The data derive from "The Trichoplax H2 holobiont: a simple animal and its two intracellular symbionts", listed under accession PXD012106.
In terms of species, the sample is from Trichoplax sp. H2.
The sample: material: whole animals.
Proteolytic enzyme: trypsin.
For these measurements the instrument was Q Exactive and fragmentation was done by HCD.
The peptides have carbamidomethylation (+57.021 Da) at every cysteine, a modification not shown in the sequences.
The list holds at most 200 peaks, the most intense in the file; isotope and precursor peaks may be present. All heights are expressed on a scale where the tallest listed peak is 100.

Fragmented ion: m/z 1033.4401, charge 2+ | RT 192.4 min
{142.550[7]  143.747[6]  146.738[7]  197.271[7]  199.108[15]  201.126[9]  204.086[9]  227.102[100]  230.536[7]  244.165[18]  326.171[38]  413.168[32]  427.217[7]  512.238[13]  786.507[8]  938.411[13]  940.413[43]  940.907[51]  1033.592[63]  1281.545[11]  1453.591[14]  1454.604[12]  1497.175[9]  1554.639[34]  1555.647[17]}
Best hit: DAPEVTGDEVDDSDFETPK [probable]
Modifications: none; Matched intensity: 76%; Backbone bonds with an ion: 7 of 18; From protein: AAA+ ATPase domain-containing protein (TRIADDRAFT_56504, B3RYB9); Residues: 2809-2827; Precursor neutral mass: 2064.866 Da; Order not fixed by the main ion series: D1-A2, P3-E4, G7-D8, E9-D11, D12-T17, P18-K19
Matched peaks:
- y2, 244.165
- y8, 938.411
- y11, 1281.545
- y13, 1453.591
- y14, 1554.639
- y17 2+, 940.413
- b4, 413.168
- b5, 512.238
- int. TP, 199.108
- int. PE, 227.102
- int. PEV, 326.171
- int. PEVT, 427.217
- y17 2+ M+1, 940.907
- y13 M+1, 1454.604
- y14 M+1, 1555.647